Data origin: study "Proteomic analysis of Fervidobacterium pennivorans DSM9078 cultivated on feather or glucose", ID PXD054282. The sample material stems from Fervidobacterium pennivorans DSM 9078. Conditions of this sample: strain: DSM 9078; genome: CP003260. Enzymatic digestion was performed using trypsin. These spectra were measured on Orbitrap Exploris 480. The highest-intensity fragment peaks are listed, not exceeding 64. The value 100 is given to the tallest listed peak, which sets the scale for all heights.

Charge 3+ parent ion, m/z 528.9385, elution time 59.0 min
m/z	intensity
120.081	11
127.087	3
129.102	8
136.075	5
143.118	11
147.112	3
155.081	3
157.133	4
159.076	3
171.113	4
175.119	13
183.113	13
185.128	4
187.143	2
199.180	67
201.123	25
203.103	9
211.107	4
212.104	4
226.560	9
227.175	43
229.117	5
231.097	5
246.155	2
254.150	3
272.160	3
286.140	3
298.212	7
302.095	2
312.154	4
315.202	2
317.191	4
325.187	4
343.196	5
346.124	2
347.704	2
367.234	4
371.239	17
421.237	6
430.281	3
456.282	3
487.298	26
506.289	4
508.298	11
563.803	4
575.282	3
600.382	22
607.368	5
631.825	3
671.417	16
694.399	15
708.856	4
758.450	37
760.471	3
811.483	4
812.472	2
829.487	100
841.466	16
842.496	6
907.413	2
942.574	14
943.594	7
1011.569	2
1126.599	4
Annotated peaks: 175.119 y1 +R; 371.239 y3 +PV; 508.298 y4 +H; 607.368 y5 +V; 694.399 y6 +S; 347.704 y6²⁺; 841.466 y7 +F; 421.237 y7²⁺; 1011.569 y9 +GL; 506.289 y9²⁺; 1126.599 y10 +D; 563.803 y10²⁺; 229.117 b2 +EV; 211.107 b2-H2O; 312.154 b3-H2O; 201.123 a2; 286.140 internal-DGL; 302.095 internal-EDG; 346.124 internal-TED; 120.081 F immonium
Suggested sequence: EVTEDGLFSVHPVR
Est. probability: 99%
Modifications: none; Molecular formula: C70H109N19O23; Calculated mass: 1583.7944 Da; Error: -0.4 ppm; Cleavages seen: 9 of 13; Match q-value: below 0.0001; Observed mass: 1583.794 Da; Termini: one end was not made by the enzyme